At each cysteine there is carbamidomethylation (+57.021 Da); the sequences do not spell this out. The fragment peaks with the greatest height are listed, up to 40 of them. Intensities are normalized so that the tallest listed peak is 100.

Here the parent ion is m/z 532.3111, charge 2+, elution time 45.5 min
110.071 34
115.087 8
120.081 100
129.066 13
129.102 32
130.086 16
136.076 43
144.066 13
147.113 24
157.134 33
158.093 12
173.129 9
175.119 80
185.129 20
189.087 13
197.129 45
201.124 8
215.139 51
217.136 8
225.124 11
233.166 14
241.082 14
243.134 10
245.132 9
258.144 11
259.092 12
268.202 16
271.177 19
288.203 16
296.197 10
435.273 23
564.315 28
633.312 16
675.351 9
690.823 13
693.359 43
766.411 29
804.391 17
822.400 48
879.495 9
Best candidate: LAIGFSTVQK
How sure: good
Runners-up: none
Mods: none; Mass error: +0.3 ppm; Bond coverage: 3 of 9; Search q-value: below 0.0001; Organism: Oryctolagus cuniculus; Residues whose order the peaks leave open: L1-A2, G4-Q9
Matched peaks: 120.081 is F immonium; 129.102 is y1-H2O; 130.086 is y1-NH3; 147.113 is y1; 157.134 is a2; 185.129 is b2; 258.144 is y2-NH3; 766.411 is y7; 879.495 is y8
Likely co-fragmented peptide: ELEEEFIR, charge 2, m/z 532.77; its peaks: 175.119 is y1; 243.134 is b2; 288.203 is y2; 435.273 is y3; 564.315 is y4; 693.359 is y5; 822.400 is y6

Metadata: The analysed material came from Oryctolagus cuniculus. Sample details: material: brain-derived extracellular vesicles. Digestion: trypsin. Note that the instrument was Orbitrap Exploris 240.